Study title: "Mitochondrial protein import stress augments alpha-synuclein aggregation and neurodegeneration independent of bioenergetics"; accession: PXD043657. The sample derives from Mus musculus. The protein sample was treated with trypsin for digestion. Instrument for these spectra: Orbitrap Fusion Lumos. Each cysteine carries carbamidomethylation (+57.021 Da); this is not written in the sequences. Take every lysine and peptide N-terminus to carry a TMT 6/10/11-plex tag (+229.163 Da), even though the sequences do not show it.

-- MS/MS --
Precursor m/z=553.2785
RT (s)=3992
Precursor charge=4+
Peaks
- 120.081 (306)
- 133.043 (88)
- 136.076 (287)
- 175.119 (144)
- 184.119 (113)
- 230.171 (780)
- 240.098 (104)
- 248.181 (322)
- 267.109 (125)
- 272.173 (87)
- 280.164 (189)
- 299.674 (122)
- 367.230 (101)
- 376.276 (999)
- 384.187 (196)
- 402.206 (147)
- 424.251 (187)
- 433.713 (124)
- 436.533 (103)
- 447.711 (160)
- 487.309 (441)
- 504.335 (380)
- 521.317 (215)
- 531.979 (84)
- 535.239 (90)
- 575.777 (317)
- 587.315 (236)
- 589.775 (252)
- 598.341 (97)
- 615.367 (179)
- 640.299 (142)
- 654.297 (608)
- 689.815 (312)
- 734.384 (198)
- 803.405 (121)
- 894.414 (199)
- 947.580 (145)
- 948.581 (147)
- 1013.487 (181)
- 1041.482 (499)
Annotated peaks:
y1 +K	376.276
y2 +Q	504.335
b1 +H	367.230
b1^2	184.119
b2 +G	424.251
b3 +Y	587.315
b4 +F	734.384
b5 +C	894.414
b5^2	447.711
b6 +F	1041.482
b7^2 +H	589.775
b8^2 +E	654.297
b8^3	436.533
b9^2 +A	689.815
y2-NH3	487.309
y3-NH3	615.367
a6	1013.487
int(HE)	267.109
immonium F	120.081
immonium C(cam)	133.043
immonium Y	136.076
intact tag	230.171
Likeliest peptide: HGYFCFHEAAEQQK
Confidence in the match: very high
PTMs: only the fixed ones; Formula: C94[13C]8H146N24[15N]2O27S; Mass error: +3.1 ppm; Bonds covered: 11 of 13; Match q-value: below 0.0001; Protein match: Protein Niban 1 (Niban1, Q3UW53); Residues: 172-185; Measured neutral mass: 2209.085 Da; Order not fixed by the main ion series: A10-Q12